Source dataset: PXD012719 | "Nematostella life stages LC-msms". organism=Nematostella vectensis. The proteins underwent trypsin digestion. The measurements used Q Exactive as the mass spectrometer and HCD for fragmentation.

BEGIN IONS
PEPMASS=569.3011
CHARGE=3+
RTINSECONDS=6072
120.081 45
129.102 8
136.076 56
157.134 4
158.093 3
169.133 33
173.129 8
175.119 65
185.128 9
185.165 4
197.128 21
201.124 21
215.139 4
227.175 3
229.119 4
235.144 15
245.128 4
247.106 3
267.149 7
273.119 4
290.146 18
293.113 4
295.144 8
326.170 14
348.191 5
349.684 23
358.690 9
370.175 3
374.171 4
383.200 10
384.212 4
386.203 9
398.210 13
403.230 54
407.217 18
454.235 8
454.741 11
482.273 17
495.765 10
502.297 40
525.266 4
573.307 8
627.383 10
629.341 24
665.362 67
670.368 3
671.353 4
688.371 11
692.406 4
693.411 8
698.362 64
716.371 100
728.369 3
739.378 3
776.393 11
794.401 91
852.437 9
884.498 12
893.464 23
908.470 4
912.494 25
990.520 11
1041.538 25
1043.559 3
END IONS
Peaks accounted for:
120.08  imm(F)
136.08  imm(Y)
158.09  y1-NH3+
169.13  PV-CO internal
175.12  y1+
197.13  PV internal
201.12  EV-CO internal
229.12  EV internal
273.12  y2-NH3+
290.15  y2+
293.11  EY internal
326.17  PEV internal
349.68  b6-H2O++
358.69  b6++
383.20  b3+
386.20  y3-NH3+
398.21  b7-H2O++
403.23  y3+
407.22  b7++
482.27  b4+
495.77  y8++
502.30  y4+
629.34  b5+
665.36  y5+
698.36  b6-H2O+
716.37  b6+
776.39  y6-H2O+
794.40  y6+
884.50  a8+
893.46  y7+
912.49  b8+
990.52  y8+
1041.54  b9+
Match: RPEVFSPVEYVLDR (prob. 0.99)
Molecular formula: C78H120N20O23
Calculated mass: 1704.8835 Da
Mass error: -1.2 ppm
Share of listed intensity explained: 84%
Bond coverage: 11 of 13
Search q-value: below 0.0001
Protein match: Uncharacterized protein (NEMVEDRAFT_v1g241555, A7RYG2)
Protein's organism: Nematostella vectensis
Stretches of unproven order: R1-E3